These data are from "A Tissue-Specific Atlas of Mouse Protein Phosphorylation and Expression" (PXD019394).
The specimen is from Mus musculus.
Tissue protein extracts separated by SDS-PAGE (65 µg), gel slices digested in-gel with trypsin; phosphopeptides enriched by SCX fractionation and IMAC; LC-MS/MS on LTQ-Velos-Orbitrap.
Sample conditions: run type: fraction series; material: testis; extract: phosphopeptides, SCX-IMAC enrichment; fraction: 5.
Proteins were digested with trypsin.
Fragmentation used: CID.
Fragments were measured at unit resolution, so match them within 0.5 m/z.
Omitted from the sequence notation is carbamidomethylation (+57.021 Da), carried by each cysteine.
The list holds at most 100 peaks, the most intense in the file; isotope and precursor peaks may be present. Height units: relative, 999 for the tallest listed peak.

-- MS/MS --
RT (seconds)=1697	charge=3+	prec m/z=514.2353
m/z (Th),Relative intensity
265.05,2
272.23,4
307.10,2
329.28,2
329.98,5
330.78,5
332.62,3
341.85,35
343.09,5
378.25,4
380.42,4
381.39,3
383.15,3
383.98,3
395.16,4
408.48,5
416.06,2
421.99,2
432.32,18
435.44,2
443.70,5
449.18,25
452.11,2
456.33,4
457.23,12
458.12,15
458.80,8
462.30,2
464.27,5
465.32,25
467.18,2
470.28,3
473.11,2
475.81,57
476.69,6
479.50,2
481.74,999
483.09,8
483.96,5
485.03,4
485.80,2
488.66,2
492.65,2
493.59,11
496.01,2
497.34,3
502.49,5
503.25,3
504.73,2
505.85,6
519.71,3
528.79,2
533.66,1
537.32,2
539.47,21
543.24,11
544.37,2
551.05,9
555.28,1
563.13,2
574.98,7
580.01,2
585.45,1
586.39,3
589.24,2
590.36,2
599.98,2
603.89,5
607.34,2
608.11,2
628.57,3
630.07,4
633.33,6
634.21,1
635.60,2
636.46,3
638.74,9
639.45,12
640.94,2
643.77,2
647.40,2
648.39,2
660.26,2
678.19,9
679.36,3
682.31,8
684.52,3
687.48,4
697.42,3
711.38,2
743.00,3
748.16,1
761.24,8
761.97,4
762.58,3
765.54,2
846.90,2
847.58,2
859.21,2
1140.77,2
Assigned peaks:
y6++ 341.85
y9++ 539.47
parent-H3PO4+++ 481.74
Assignment: S[+79.9663]PAKTIT[+79.9663]PQNAPR
Certainty: 80%
Could also be: SPAKT[+79.9663]IT[+79.9663]PQNAPR (5%)
Localization is not certain.
Protein match: Bcl-2-associated transcription factor 1 (Bclaf1, Q8K019)
Organism: Mus musculus